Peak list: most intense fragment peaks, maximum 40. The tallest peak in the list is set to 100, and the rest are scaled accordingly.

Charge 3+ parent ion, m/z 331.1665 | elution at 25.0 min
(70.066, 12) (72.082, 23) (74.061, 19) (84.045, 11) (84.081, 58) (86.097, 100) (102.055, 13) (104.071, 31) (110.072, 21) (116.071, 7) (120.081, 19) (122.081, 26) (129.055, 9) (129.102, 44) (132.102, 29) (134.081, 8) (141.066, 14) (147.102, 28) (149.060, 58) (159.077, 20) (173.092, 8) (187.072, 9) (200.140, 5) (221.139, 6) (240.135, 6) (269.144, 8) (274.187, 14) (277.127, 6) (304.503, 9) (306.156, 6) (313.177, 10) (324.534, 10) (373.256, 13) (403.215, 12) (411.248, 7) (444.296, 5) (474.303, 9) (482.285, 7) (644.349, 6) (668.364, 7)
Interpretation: GEHWAHRV 0.99
Mods: none
Elemental formula: C44H62N16O11
Theoretical neutral mass: 990.4784 Da
Mass error: -0.7 ppm
Bonds covered: 5 of 7
Source protein: E3 ubiquitin-protein ligase TRIM11 (TRIM11, Q96F44)
Protein positions: 118-125
Organism: Homo sapiens
Explained peaks: 72.08 immonium V, 84.05 immonium E-H2O, 102.06 immonium E, 110.07 immonium H, 159.08 a2, 187.07 b2, 269.14 y6^3+, 274.19 y2, 403.22 y6^2+, 411.25 y3, 482.29 y4, 668.36 y5

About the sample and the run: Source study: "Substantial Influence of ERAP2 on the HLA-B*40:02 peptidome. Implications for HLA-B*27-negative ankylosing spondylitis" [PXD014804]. Taxon: Homo sapiens. The peptides were not produced by a protease digestion step. The instrument was Q Exactive, and the fragmentation method was HCD.